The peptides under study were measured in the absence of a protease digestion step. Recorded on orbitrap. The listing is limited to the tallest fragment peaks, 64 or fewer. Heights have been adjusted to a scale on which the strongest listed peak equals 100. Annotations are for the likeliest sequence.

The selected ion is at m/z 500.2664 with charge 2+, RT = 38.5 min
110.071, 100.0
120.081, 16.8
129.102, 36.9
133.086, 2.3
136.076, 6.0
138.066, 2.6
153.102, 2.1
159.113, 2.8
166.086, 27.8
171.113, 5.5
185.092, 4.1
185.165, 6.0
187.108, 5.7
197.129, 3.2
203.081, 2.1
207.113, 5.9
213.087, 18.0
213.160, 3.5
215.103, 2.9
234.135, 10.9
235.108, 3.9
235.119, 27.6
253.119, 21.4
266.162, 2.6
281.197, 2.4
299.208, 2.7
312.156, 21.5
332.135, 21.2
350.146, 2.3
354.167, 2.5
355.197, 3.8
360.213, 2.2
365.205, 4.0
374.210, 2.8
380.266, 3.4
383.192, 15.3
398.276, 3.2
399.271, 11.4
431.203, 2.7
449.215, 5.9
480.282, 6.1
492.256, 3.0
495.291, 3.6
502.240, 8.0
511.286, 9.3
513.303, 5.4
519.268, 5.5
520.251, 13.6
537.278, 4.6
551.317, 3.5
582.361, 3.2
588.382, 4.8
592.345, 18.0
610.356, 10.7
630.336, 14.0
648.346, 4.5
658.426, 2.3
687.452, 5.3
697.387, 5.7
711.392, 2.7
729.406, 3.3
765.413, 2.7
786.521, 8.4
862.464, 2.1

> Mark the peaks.
110.07 (immonium H); 120.08 (immonium F); 159.11 (int. VS-CO); 166.09 (y1); 171.11 (int. VA); 185.09 (int. PD-CO); 187.11 (int. VS); 213.09 (int. PD); 215.10 (int. DV); 235.11 (y2-H2O); 235.12 (b2); 253.12 (y2); 299.21 (int. VAK); 312.16 (int. PDV); 332.14 (b3-H2O); 350.15 (b3); 365.21 (b7-H2O^2); 374.21 (b7^2); 383.19 (int. PDVA); 398.28 (int. VAKV); 431.20 (b4-H2O); 449.22 (b4); 480.28 (y4); 492.26 (a5); 502.24 (b5-H2O); 511.29 (int. PDVAK); 520.25 (b5); 551.32 (y5); 610.36 (int. PDVAKV); 630.34 (b6-H2O); 648.35 (b6); 729.41 (b7-H2O); 765.41 (y7); 862.46 (y8)

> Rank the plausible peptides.
HPDVAKVSF
Confidence in the match: confident

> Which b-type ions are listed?
b2, b3, b4, b5, b6 and b7.

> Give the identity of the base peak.
m/z 110.071 is immonium H: the immonium ion of histidine.